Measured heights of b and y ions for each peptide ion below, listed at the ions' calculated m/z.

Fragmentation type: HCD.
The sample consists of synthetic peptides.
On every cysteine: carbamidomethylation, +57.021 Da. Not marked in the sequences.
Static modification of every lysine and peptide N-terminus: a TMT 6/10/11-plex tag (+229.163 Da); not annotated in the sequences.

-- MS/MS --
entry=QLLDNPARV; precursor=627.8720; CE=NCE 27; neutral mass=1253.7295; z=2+
358.229 -> 13 = b1
442.277 -> 5 = y4
471.313 -> 7 = b2
556.320 -> 100 = y5
569.333 -> 24 = b8++
584.397 -> 6 = b3
671.347 -> 4 = y6
699.424 -> 90 = b4
784.431 -> 4 = y7
813.467 -> 13 = b5
897.515 -> 7 = y8
981.557 -> 3 = b7

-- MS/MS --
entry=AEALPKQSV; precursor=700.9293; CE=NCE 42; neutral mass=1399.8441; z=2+
301.207 -> 28 = b1
333.177 -> 1 = y3
430.250 -> 64 = b2
501.287 -> 100 = b3
534.845 -> 15 = b6++
598.874 -> 13 = b7++
614.371 -> 74 = b4
642.390 -> 7 = b8++
690.435 -> 9 = y4
711.424 -> 2 = b5
787.488 -> 81 = y5
900.572 -> 8 = y6
971.609 -> 5 = y7
1100.651 -> 4 = y8

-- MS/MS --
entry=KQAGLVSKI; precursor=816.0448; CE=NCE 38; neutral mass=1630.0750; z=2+
478.818 -> 23 = b5++
489.360 -> 24 = y2
528.352 -> 26 = b6++
576.392 -> 81 = y3
587.428 -> 91 = b1
675.460 -> 39 = y4
715.487 -> 64 = b2
750.497 -> 100 = b8++
786.524 -> 34 = b3
788.544 -> 22 = y5
843.545 -> 36 = b4
845.566 -> 54 = y6
916.603 -> 62 = y7
956.629 -> 76 = b5
1044.661 -> 55 = y8
1055.698 -> 58 = b6
1142.730 -> 22 = b7

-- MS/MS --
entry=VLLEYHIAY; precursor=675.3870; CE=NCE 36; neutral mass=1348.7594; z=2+
182.081 -> 1 = y1
253.118 -> 2 = y2
329.239 -> 5 = b1
442.323 -> 9 = b2
492.789 -> 27 = b6++
503.261 -> 1 = y4
549.331 -> 2 = b7++
555.407 -> 12 = b3
584.850 -> 1 = b8++
684.449 -> 77 = b4
847.513 -> 100 = b5
984.572 -> 4 = b6